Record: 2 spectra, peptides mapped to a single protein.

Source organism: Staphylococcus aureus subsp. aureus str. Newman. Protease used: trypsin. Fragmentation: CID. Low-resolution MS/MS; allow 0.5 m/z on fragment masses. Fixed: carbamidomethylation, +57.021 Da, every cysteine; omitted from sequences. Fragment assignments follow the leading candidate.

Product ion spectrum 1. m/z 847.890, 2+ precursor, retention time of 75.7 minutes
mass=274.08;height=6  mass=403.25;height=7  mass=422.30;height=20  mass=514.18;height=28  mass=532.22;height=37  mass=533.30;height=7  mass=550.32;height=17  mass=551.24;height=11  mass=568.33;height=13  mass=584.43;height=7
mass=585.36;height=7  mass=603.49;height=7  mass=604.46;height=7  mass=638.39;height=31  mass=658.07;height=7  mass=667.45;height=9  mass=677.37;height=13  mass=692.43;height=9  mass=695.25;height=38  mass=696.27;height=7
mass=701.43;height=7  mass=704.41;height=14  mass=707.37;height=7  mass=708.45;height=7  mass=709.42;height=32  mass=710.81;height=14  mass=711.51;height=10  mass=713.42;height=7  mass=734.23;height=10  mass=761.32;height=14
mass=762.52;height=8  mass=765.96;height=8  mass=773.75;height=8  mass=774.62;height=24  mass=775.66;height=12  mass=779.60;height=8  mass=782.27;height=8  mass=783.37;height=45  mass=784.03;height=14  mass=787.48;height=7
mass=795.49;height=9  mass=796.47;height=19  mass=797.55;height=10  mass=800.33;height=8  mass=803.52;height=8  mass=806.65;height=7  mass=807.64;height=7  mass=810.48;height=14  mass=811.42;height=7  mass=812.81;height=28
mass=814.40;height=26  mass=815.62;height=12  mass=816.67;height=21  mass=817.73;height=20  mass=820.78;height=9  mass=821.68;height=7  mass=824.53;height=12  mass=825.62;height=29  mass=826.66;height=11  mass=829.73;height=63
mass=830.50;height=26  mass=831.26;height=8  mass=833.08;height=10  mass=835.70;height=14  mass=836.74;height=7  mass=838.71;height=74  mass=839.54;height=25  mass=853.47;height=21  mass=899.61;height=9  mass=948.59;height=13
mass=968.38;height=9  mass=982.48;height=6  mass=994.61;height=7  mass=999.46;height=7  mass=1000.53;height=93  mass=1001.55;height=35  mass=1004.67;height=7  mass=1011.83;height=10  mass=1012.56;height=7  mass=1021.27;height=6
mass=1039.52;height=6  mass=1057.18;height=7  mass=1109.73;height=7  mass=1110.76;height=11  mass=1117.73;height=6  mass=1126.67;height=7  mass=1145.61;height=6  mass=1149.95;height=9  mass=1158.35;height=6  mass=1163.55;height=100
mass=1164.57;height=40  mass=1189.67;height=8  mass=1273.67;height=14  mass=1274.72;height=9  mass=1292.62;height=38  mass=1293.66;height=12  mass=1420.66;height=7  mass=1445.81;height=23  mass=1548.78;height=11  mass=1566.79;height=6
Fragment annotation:
ion	m/z
y3 +FQK	422.30
y5 +SE	638.39
y6 +A	709.42
y7 +S	796.47
y8 +G	853.47
y9 +F	1000.53
y10 +Y	1163.55
y11 +E	1292.62
b3 +[Gln->pyro-Glu]-QYK	403.25
b4 +E	532.22
b5 +Y	695.25
b11	1273.67
b13 +FQ	1548.78
y6-NH3	692.43
y9-H2O	982.48
y10-H2O	1145.61
y13-NH3	1566.79
b4-H2O	514.18
b5-H2O	677.37
b8-H2O	968.38
b9-H2O	1039.52
b10-H2O	1126.67
a5	667.45
a6	814.40
y12++ or b12++	710.81
precursor-H2O++	838.71
b5 M+1	696.27
y7 M+1	797.55
y9 M+1	1001.55
y10 M+1	1164.57
b11 M+1	1274.72
y11 M+1	1293.66
Best candidate: [Gln->pyro-Glu]-QYKEYFGSASEFQK (prob. 99%)

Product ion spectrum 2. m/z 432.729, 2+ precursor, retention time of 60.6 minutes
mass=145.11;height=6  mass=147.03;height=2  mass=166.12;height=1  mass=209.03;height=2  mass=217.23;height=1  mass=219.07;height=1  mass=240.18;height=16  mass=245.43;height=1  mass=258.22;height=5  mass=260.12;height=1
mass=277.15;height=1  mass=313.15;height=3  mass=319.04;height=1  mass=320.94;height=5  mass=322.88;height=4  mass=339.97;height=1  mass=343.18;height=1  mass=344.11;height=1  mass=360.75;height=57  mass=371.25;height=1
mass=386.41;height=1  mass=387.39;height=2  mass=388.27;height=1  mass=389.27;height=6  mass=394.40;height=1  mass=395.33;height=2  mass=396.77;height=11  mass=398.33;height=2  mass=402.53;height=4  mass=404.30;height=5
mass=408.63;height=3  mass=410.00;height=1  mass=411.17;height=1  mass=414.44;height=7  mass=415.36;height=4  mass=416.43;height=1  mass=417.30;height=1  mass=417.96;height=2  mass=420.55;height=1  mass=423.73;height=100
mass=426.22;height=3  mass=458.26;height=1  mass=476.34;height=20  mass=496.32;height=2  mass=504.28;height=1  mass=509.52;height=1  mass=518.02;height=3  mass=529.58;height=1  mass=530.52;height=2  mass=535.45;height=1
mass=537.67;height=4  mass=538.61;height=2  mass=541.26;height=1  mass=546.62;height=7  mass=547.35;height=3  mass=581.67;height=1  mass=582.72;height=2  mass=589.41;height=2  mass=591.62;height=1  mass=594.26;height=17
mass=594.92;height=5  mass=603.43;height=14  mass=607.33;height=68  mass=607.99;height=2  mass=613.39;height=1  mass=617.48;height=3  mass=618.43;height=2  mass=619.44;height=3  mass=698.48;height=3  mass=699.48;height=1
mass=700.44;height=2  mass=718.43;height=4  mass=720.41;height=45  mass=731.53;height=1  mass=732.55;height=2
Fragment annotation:
ion	m/z
y4	476.34
y5 +M	607.33
y6 +L	720.41
y6++	360.75
y7++ +S	404.30
b2 +GS	145.11
b3 +L	258.22
b4 +M	389.27
b7 +DTL	718.43
b3-H2O	240.18
precursor-H2O++	423.73
Best candidate: GSLMDTLK (prob. 99%)

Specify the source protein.
GMP reductase (guaC, A6QGN9).

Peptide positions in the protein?
QYKEYFGSASEFQK (249-262), GSLMDTLK (279-286).

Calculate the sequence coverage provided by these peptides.
covered=22; length=325 residues; coverage=7%